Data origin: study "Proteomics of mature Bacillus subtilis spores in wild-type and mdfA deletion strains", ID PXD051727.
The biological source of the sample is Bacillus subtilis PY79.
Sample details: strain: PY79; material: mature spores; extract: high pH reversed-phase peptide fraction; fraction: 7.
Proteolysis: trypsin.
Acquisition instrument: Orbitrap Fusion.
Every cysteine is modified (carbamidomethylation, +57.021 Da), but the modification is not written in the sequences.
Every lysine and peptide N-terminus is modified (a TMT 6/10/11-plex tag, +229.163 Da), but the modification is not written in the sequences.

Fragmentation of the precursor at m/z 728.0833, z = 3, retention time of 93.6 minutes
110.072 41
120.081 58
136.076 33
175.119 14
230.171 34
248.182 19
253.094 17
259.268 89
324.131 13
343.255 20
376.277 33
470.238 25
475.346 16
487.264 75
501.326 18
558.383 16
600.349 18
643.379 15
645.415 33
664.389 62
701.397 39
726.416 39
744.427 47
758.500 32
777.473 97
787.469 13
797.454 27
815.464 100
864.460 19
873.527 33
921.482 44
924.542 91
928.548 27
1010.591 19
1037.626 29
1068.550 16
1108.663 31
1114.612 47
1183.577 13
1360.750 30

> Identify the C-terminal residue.
Lysine, K.

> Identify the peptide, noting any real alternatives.
GLTYLFIAHDLSM(+15.99)VK (very high)

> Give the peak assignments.
ion	m/z
Imm-H	110.072
Imm-F	120.081
Imm-Y	136.076
cleaved tag	230.171
internal AHD	324.131
y1	376.277
y2	475.346
b3	501.326
y3-CH4SO	558.383
y4-CH4SO	645.415
b4	664.389
y5-CH4SO	758.500
b5	777.473
y6-CH4SO	873.527
b6	924.542
y7-CH4SO	1010.591
b7	1037.626
b8	1108.663
b10	1360.750
Probably mixed in: IWGGTALADFGYTIPSQR (3+, m/z 728.05): y1 175.119, y4 487.264, y5 600.349, b4 643.379, y6 701.397, b5 744.427, b6 815.464, y7 864.460, y8 921.482, b7 928.548, y9 1068.550, b9 1114.612, y10 1183.577